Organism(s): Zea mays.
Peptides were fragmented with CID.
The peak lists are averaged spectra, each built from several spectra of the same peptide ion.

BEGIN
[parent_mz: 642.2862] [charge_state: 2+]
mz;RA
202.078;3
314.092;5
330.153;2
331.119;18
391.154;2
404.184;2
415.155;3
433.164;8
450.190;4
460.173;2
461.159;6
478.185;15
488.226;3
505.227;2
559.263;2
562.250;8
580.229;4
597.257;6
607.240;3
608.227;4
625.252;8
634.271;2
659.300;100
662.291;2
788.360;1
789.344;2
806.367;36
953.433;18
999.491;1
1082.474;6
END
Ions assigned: 404.184 [y3 +NDR], 505.227 [y4 +T], 562.250 [y5 +G], 659.300 [y6 +P], 330.153 [y6^2+], 806.367 [y7 +F], 953.433 [y8 +F], 1082.474 [y9 +E], 202.078 [b2 +SN], 331.119 [b3 +E], 478.185 [b4 +F], 625.252 [b5 +F], 788.360 [y7-H2O], 789.344 [y7-NH3], 314.092 [b3-NH3], 460.173 [b4-H2O], 461.159 [b4-NH3], 607.240 [b5-H2O], 608.227 [b5-NH3], 450.190 [a4], 597.257 [a5], 391.154 [internal-NEF]
Top candidate: SNEFFPGTNDR (prob. 99%)
Monoisotopic mass: 1282.5578 Da; Intensity explained: 91%; Cleavages seen: 7 of 10; Stretches of unproven order: S1-N2, N9-R11